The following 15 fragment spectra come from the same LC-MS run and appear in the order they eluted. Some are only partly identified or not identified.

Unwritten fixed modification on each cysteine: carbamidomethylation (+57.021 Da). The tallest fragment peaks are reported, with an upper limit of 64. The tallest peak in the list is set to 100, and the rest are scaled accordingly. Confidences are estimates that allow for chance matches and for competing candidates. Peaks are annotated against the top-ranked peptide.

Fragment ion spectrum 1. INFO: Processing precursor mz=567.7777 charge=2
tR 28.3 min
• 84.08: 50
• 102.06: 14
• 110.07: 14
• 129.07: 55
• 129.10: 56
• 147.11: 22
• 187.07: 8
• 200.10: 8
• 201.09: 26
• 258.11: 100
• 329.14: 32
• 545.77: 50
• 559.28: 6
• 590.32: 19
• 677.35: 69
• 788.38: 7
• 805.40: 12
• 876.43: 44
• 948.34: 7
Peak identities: 147.11 y1 +K, 590.32 y6, 677.35 y7 +S, 805.40 y8 +Q, 876.43 y9 +A, 129.07 b2 +AG, 258.11 b3 +E, 329.14 b4 +A, 129.10 y1-H2O, 788.38 y8-NH3, 187.07 int GE, 200.10 int AQ, 201.09 int EA, 84.08 immonium K-NH3, 102.06 immonium E
Candidate: AGEAQSSDAAVK isolated at M+1 99%
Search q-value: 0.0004

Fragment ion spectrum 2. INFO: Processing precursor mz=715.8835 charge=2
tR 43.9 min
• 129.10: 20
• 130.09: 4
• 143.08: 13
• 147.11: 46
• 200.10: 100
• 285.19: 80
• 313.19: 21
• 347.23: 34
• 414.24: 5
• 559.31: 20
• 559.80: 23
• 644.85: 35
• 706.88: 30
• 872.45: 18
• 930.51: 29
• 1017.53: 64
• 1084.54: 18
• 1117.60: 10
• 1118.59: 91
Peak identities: 147.11 y1 +K, 347.23 y3 +TV, 559.31 y5 +PN[Deamidated], 930.51 y9, 1017.53 y10 +S, 1118.59 y11 +T, 559.80 y11²⁺, 644.85 y13²⁺ +GL, 143.08 b2 +AA, 200.10 b3 +G, 313.19 b4 +L, 414.24 b5 +T, 872.45 b10, 1084.54 b12 +PN[Deamidated], 129.10 y1-H2O, 130.09 y1-NH3, 285.19 a4, 706.88 precursor-H2O²⁺
Candidate: AAGLTSGSARPN[Deamidated]TVK 99%
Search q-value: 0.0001

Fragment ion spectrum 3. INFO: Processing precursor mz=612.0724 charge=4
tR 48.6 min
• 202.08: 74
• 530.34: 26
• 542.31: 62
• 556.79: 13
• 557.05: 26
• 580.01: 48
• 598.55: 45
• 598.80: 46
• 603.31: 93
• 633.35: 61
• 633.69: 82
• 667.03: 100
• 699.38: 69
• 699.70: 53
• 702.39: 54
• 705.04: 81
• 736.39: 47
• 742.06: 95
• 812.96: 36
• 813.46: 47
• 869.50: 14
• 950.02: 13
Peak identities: 530.34 y4, 702.39 y6 +GD, 812.96 y14²⁺, 542.31 y14³⁺, 869.50 y15²⁺ +I, 580.01 y15³⁺, 633.35 y16³⁺ +C, 667.03 y17³⁺ +T, 705.04 y18³⁺ +N, 202.08 b2 +SN, 813.46 y7-NH3, 633.69 y16³⁺ M+1
Candidate: SNQNTCINQRPLVSKGDKVQR isolated at M+3 85% / anything else 15%
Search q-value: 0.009

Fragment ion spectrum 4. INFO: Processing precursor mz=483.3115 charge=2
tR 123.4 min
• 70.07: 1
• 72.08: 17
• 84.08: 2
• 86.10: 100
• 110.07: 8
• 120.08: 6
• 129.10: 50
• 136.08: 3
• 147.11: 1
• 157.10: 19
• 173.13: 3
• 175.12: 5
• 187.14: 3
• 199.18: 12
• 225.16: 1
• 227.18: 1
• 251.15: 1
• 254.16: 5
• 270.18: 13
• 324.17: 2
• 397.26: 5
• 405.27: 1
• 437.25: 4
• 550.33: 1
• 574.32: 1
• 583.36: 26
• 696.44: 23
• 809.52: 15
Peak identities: 147.11 y1 +K, 397.26 y3 +HL, 583.36 y5 +SV, 696.44 y6 +L, 809.52 y7 +L, 405.27 y7²⁺, 157.10 b2 +GV, 270.18 b3 +L, 129.10 a2, 199.18 int LL-CO, 227.18 int LL, 251.15 int HL, 324.17 int SVH, 437.25 int LSVH, 72.08 immonium V, 84.08 immonium K-NH3, 86.10 immonium L/I, 110.07 immonium H
Candidate: GVLLSVHLK 99%
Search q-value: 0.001

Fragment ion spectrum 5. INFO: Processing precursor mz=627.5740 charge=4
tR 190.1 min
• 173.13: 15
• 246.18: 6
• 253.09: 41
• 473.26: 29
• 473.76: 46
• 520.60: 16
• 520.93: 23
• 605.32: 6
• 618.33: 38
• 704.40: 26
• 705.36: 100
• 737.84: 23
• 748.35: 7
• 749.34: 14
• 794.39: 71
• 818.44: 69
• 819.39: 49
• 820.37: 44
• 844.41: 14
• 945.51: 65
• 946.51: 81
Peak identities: 246.18 y2 +VK, 618.33 y5 +GWE, 705.36 y6 +S, 818.44 y7 +L, 253.09 b2 +HD, 737.84 b12²⁺, 794.39 b13²⁺ +L
Candidate: HDYFIEHKFEAGLVLSGWEVK isolated at M+3 90%
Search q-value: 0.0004

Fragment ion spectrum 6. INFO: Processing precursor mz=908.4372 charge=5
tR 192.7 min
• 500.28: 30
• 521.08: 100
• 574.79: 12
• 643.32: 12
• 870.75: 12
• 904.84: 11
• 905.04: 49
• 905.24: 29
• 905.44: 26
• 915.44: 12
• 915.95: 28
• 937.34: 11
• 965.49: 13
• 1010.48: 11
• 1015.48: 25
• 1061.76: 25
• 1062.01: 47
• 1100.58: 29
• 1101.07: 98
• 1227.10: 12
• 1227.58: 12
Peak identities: 500.28 y4, 574.79 y9²⁺, 643.32 y10²⁺ +H, 915.44 y15²⁺, 965.49 b8, 1062.01 b18²⁺, 870.75 b22³⁺, 904.84 precursor-H2O⁵⁺, 905.04 precursor-NH3⁵⁺, 905.24 precursor-NH3⁵⁺ M+1, 905.44 precursor-NH3⁵⁺ M+2
Candidate: FFGKDLQEEGEHLKVPHMGWN[Deamidated]EVSQTIDHPLWHDIPDR 25% / FFGKDLQEEGEHLKVPHMGWNEVSQ[Deamidated]TIDHPLWHDIPDR 20% / FFGKDLQEEGEHLKVPHMGWNEVSQTIDHPLWHDIPDR isolated at M+1 10% / FFGKDLQ[Deamidated]EEGEHLKVPHMGWNEVSQTIDHPLWHDIPDR 5% / anything else 40%
The extra dalton could be deamidation or an isotope peak.

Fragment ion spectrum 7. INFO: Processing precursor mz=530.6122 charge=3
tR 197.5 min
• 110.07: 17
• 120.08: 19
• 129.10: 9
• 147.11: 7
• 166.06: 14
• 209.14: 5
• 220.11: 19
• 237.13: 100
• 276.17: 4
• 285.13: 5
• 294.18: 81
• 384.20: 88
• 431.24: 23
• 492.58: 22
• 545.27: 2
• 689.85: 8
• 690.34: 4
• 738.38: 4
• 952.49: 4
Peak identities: 147.11 y1 +K, 294.18 y2 +F, 952.49 y8, 545.27 y9²⁺ +H, 689.85 y12²⁺ +AAF, 738.38 y13²⁺ +P, 492.58 y13³⁺, 129.10 y1-H2O, 276.17 y2-H2O, 110.07 immonium H, 120.08 immonium F
Candidate: LPAAFHGDLIEMFK isolated at M+1 90%
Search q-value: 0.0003

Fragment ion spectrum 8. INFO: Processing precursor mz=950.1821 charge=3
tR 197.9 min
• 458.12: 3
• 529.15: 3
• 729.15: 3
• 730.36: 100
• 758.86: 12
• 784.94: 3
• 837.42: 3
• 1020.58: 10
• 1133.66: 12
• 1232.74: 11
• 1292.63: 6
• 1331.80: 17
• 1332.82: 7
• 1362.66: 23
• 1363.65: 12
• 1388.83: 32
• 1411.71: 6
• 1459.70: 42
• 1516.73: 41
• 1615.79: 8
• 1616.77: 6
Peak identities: 837.42 y7, 1362.66 y12, 1459.70 y13 +P, 730.36 y13²⁺, 1516.73 y14 +G, 758.86 y14²⁺, 1615.79 y15 +V, 1020.58 b10, 1133.66 b11 +I, 1232.74 b12 +V, 1331.80 b13 +V, 1388.83 b14 +G
Candidate: KPLINGPQTAIVVGPPGEEIFTDELGR isolated at M+1 90%
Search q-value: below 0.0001

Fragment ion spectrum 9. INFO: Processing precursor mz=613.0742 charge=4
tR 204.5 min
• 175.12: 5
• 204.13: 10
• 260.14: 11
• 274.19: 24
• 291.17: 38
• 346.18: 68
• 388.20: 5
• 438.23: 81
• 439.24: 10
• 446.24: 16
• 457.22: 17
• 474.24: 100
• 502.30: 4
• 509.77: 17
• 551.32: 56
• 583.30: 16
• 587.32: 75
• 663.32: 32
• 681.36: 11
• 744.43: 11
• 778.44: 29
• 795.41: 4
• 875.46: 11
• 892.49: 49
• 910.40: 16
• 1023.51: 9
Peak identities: 175.12 y1 +R, 346.18 y3 +GN, 474.24 y4 +Q, 587.32 y5 +L, 260.14 b2 +MK, 388.20 b3 +Q, 681.36 b11²⁺, 457.22 y4-NH3
Candidate: MKQYLDLVRDVIDNGTLQGNR isolated at M+1 85% / anything else 15%
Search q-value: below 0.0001

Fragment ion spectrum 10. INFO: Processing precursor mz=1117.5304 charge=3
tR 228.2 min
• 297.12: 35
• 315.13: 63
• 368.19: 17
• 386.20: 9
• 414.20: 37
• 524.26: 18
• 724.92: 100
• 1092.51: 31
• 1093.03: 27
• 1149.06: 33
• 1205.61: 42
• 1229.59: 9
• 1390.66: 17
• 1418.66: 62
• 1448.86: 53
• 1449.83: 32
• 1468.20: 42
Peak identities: 524.26 y3 +YWR, 1229.59 y20²⁺, 1418.66 y24²⁺, 1468.20 y25²⁺ +V, 315.13 b3 +EAN, 414.20 b4 +V, 297.12 b3-H2O, 386.20 a4
Candidate: EANVVGGTYAFTDNLSTSLYYSKVEDYWR isolated at M+2 60% / anything else 40%

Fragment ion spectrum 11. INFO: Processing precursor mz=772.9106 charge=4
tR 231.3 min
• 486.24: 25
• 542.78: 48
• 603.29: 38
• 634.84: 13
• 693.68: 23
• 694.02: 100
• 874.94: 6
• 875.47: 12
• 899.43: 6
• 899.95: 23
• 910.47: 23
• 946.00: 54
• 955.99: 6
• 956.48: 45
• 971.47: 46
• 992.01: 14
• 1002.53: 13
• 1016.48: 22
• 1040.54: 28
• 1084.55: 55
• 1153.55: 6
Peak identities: 603.29 y5, 1016.48 y9, 1153.55 y10 +H, 910.47 y16²⁺, 946.00 y17²⁺ +A, 1002.53 y18²⁺ +I, 971.47 b8, 486.24 b8²⁺, 1084.55 b9 +L, 542.78 b9²⁺, 634.84 b11²⁺ +IA
Candidate: RPQFAQDQLIAALQIIQHGDIQPEAMR isolated at M+1 65% / RPQFAQDQLIAALQILQHGDIQPEAMR isolated at M+1 25%
I/L variants: identical fragment masses.

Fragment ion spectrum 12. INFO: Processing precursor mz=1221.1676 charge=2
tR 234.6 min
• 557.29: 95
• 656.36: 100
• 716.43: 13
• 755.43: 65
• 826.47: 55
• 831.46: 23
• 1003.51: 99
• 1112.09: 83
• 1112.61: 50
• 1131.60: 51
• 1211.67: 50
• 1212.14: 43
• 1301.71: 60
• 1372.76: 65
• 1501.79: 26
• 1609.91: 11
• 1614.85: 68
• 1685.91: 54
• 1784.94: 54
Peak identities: 716.43 y7, 831.46 y8 +D, 1003.51 y10 +GD, 1131.60 y11 +K, 1301.71 y13 +AV, 1372.76 y14 +A, 1501.79 y15 +E, 1614.85 y16 +L, 1685.91 y17 +A, 1784.94 y18 +V, 557.29 b6, 656.36 b7 +V, 755.43 b8 +V, 826.47 b9 +A, 1609.91 b17, 1112.09 b23²⁺, 1211.67 precursor-H2O²⁺, 1212.14 precursor-NH3²⁺
Candidate: TAIEAAVVALEAAVKGDDKAAIDAK isolated at M+1 99%
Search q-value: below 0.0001

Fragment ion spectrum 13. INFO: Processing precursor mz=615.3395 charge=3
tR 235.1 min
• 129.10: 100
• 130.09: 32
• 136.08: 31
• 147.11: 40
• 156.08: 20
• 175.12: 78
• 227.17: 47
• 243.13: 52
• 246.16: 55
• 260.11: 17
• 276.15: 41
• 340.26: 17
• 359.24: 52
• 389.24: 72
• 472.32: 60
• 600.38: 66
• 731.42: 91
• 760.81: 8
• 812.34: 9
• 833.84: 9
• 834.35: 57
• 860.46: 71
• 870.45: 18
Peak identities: 175.12 y1 +R, 246.16 y2 +A, 359.24 y3 +L, 472.32 y4 +L, 600.38 y5 +Q, 731.42 y6 +M, 860.46 y7 +E, 870.45 b8, 227.17 int LL, 243.13 int LE, 260.11 int MQ
Candidate: QIGLLESELEMQLLAR isolated at M+1 99%
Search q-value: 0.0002

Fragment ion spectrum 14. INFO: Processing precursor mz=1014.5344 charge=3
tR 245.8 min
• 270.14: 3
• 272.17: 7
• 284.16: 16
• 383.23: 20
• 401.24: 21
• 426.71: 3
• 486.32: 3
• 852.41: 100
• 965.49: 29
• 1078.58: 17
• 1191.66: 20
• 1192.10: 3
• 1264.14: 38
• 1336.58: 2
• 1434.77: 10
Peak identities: 272.17 y2 +PR, 852.41 y7, 426.71 y7²⁺, 965.49 y8 +I, 1078.58 y9 +I, 1191.66 y10 +L, 1434.77 y13 +SGV, 1264.14 y23²⁺, 401.24 b4, 284.16 b3-H2O, 383.23 b4-H2O
Candidate: LSTVLPSAQAYFNDVSGVLIIPMSQHPR isolated at M+1 45% / LSTVIPSAQAYFNDVSGVLIIPMSQHPR isolated at M+1 45%
I/L variants: identical fragment masses.

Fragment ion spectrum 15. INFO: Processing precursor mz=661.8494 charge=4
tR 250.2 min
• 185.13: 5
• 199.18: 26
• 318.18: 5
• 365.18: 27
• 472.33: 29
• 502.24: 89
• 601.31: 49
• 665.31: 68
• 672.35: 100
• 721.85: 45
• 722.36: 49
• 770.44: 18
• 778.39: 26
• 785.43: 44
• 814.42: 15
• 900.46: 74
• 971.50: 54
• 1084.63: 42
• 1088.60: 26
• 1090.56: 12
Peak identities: 365.18 y3 +SMK, 502.24 y4 +H, 601.31 y5 +V, 672.35 y6 +A, 785.43 y7 +I, 900.46 y8 +D, 971.50 y9 +A, 665.31 y12²⁺ +DNE, 721.85 y13²⁺ +L, 778.39 y14²⁺ +L, 318.18 b3 +GLF, 1088.60 b10, 770.44 b7-NH3, 185.13 int AL, 722.36 y13²⁺ M+1
Candidate: GLFVKELETALLDNEADIAVHSMK isolated at M+1 90%
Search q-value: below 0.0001

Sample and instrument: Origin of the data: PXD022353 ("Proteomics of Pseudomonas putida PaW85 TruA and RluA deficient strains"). The sample comes from Pseudomonas putida KT2440. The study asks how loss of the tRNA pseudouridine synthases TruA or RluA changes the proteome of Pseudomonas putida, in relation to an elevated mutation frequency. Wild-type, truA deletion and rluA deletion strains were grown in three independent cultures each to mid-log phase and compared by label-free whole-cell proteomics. The protease used was trypsin. The measurements were made on LTQ Orbitrap XL.